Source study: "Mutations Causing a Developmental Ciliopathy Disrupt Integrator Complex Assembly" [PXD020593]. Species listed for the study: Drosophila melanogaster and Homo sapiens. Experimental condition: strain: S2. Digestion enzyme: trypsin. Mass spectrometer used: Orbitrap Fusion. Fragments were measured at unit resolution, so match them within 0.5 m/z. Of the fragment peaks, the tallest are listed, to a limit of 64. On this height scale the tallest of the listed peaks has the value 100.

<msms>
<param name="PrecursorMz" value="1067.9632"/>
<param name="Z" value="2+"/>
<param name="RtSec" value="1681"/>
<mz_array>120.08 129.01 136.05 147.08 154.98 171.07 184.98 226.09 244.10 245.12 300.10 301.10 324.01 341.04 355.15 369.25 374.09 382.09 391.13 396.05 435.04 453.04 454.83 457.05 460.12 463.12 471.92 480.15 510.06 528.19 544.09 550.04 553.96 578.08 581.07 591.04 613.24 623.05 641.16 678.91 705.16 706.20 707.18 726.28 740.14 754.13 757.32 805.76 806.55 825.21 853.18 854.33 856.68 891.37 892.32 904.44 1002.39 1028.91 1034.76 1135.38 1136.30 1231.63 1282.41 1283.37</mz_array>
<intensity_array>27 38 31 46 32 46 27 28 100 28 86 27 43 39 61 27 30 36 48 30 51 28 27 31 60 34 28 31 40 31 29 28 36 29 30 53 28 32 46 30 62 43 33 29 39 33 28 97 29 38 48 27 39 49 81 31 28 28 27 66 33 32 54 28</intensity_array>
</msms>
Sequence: IGEYC(+57.02)MVFNESVN(+0.98)MSEPK (low) / IGEYC(+57.02)MVFN(+0.98)ESVNMSEPK (low)
Protein match: SOSS complex subunit B homolog (CG5181, Q9VM17)
Taxon: Drosophila melanogaster
Peak assignments (top candidate): {"147.08": "y1", "244.10": "y2", "460.12": "y4", "892.32": "y8", "1135.38": "y10", "1282.41": "y11", "757.32": "y13++", "171.07": "b2", "300.10": "b3", "463.12": "b4", "623.05": "b5", "754.13": "b6", "853.18": "b7", "129.01": "y1-H2O", "226.09": "y2-H2O", "1002.39": "y17-H2O++", "726.28": "a6", "120.08": "immonium F", "136.05": "immonium Y", "854.33": "b7 13C", "1136.30": "y10 13C", "1283.37": "y11 13C"}